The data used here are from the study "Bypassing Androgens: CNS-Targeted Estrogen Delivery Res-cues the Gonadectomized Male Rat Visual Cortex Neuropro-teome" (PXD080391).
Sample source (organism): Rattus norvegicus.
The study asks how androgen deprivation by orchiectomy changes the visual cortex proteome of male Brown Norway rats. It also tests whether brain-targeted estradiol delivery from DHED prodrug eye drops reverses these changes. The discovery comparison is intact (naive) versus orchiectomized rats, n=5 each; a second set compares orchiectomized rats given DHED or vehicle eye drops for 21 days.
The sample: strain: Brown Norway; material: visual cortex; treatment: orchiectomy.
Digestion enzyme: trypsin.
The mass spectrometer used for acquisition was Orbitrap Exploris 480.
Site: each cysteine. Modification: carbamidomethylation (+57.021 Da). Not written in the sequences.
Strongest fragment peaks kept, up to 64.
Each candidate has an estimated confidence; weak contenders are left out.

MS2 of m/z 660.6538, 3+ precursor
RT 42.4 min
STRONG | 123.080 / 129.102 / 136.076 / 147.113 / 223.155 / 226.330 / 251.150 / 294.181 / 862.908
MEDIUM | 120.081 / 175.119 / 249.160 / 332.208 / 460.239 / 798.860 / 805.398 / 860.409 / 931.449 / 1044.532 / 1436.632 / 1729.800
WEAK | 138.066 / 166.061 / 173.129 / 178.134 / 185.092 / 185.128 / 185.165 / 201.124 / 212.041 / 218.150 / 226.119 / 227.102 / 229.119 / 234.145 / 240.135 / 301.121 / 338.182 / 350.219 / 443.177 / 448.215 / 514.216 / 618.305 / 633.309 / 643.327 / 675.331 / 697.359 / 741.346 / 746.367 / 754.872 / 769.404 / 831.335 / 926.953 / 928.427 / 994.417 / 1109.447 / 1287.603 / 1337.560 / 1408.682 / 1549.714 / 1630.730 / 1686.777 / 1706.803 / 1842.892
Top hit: HLVEVDSSRQQEYDFK - 0.99
Modifications: none
Monoisotopic mass: 1978.9385 Da
Precursor error: +0.6 ppm
Backbone bonds with an ion: 8 of 15
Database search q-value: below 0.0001
Protein's organism: Rattus norvegicus
Neutral mass: 1978.940 Da
Residues whose order the peaks leave open: V5-D6, S7-E12, Y13-D14
Labelled peaks:
147.113: y(1)
294.181: y(2)
1287.603: y(10)
1630.730: y(13)
1729.800: y(14)
1842.892: y(15)
251.150: b(2)
350.219: b(3)
240.135: b(4)²⁺
1408.682: b(12)
1686.777: b(14)
129.102: y(1)-H2O
332.208: b(3)-H2O
223.155: a(2)
120.081: immonium F
136.076: immonium Y